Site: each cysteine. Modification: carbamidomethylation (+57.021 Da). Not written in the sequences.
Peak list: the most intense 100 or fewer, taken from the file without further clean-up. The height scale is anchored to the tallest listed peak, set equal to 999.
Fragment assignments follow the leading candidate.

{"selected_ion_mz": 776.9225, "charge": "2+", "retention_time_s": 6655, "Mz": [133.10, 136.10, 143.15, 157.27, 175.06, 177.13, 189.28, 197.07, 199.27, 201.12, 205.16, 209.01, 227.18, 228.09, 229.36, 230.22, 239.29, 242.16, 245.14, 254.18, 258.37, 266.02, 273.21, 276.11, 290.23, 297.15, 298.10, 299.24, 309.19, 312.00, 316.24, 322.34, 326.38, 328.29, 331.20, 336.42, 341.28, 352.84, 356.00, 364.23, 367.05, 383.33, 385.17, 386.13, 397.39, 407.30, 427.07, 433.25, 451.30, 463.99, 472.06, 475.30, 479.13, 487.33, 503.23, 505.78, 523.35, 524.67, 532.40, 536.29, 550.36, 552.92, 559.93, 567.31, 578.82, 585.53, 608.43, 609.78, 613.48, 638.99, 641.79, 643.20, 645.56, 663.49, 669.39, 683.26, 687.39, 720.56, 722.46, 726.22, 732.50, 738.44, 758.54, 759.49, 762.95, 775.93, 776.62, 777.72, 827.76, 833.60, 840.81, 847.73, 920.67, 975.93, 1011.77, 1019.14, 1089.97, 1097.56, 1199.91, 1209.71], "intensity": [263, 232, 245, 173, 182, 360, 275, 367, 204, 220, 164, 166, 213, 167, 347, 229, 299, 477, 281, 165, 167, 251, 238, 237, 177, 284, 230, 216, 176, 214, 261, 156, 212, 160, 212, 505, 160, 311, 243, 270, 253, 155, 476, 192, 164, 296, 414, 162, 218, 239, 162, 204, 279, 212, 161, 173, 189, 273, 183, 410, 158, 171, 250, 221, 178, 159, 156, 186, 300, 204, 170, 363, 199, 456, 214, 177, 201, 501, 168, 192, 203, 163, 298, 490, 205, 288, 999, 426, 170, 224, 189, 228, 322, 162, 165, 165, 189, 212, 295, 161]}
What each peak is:
189.28	y2
336.42	y3
536.29	y5
833.60	y8
229.36	b2
550.36	b5
663.49	b6
920.67	b9
201.12	a2
720.56	y7 or b7
Plausible peptides:
#1 EVIHALGLSPAEFGL 0.99
Molecular formula: C72H113N17O21 | Calculated mass: 1551.8297 Da | Precursor mass error: +0.5 ppm | Matched intensity: 14% | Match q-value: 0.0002 | Protein: Tellurium resistance protein TerB (TerB) putative (DR_2220, Q9RSA6) | Position in protein: 136-150 | Taxon: Deinococcus radiodurans | Precursor neutral mass: 1551.830 Da | Order not fixed by the main ion series: E1-V2, I3-A5, L8-S9, A11-E12, G14-L15

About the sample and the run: The sample was sourced from Deinococcus radiodurans R1 = ATCC 13939 = DSM 20539. Sample conditions: strain: R1 (ATCC 13939); material: whole-cell lysate; genotype: wild type; treatment: 8-oxoG-modified RNA bait; medium: TGY; time: harvested at OD600 0.8; extract: RNA affinity pull-down eluate. The peptides come from proteins digested with trypsin. Frag. method: HCD. Fragments were measured at unit resolution, so match them within 0.5 m/z.